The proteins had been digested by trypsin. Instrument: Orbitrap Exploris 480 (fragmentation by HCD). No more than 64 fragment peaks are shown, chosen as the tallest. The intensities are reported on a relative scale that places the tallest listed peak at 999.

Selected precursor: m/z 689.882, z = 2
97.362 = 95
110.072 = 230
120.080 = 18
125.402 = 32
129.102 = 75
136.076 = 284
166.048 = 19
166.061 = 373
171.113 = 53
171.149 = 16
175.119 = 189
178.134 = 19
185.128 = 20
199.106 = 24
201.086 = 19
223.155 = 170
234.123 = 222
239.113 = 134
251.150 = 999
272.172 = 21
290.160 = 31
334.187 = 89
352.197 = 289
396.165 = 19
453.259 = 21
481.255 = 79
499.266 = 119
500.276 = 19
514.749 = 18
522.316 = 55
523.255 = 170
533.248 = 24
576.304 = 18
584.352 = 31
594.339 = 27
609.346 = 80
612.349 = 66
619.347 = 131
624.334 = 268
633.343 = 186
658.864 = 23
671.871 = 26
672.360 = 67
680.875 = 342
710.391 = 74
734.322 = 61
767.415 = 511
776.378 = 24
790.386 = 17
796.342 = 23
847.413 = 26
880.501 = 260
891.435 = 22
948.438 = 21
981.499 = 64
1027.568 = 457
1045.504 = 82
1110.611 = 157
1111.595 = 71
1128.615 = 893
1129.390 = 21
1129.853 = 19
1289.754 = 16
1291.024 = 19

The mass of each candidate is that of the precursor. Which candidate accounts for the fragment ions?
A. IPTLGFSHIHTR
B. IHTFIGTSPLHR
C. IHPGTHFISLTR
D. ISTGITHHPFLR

Answer: B
b and y ions matched in the spectrum: 2 for A, 13 for B, 5 for C and 3 for D.

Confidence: 0.99
Marked peaks: y1 +R = 175.12, y4 +PLH = 522.32, y5 +S = 609.35, y6 +T = 710.39, y7 +G = 767.42, y8 +I = 880.50, y9 +F = 1027.57, y10 +T = 1128.62, y11^2+ +H = 633.34, b2 +IH = 251.15, b3 +T = 352.20, b4 +F = 499.27, b5 +I = 612.35, y10-H2O = 1110.61, y10-NH3 = 1111.60, y11-H2O^2+ = 624.33, b3-H2O = 334.19, b4-H2O = 481.26, b5-H2O = 594.34, a2 = 223.16, a5 = 584.35, p-H2O^2+ = 680.88, int(IG) = 171.11, int(HT) = 239.11, imm(H) = 110.07, imm(F) = 120.08